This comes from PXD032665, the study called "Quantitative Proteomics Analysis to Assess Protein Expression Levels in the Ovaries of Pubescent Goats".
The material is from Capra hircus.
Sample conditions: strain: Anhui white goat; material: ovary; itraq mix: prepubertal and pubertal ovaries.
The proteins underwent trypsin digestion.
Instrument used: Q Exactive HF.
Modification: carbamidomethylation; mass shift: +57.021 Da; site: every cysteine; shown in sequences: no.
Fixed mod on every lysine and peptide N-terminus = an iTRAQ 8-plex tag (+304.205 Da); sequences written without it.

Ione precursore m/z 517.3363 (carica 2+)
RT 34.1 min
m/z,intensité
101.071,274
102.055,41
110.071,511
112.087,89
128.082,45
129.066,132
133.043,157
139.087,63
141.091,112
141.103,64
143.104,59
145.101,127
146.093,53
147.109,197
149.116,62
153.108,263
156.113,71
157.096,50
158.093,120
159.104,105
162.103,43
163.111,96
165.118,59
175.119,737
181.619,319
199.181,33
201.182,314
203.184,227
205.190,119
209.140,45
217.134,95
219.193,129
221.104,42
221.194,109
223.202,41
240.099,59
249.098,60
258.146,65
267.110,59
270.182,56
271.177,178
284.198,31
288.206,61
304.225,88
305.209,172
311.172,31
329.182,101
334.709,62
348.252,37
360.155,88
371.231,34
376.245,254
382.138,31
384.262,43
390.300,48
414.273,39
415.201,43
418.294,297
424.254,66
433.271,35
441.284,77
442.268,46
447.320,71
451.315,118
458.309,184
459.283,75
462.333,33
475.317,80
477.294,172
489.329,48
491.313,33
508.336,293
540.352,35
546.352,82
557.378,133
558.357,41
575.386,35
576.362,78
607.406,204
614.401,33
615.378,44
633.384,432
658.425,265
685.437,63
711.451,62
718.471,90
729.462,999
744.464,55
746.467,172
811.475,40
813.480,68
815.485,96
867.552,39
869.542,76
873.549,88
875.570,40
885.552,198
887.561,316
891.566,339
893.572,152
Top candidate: ATVGLIR
Confidence: secure
Also possible: none found
PTMs: only the fixed ones
Theoretical neutral mass: 1032.6598 Da
Error: -1.7 ppm
Protein's organism: Capra hircus
Observed mass: 1032.658 Da
Order not fixed by the main ion series: none
Peak labels:
- 112.087: immonium R-17
- 158.093: y1-17
- 175.119: y1
- 258.146: int TVG
- 270.182: int VGL
- 271.177: y2-17
- 284.198: int GLI
- 288.206: y2
- 305.209: whole tag
- 348.252: a1
- 371.231: int TVGL
- 376.245: b1
- 384.262: y3-17
- 441.284: y4-17
- 458.309: y4
- 459.283: b2-18
- 477.294: b2
- 508.336: precursor-18^2
- 540.352: y5-17
- 557.378: y5
- 558.357: b3-18
- 576.362: b3
- 615.378: b4-18
- 633.384: b4
- 658.425: y6
- 718.471: a5
- 746.467: b5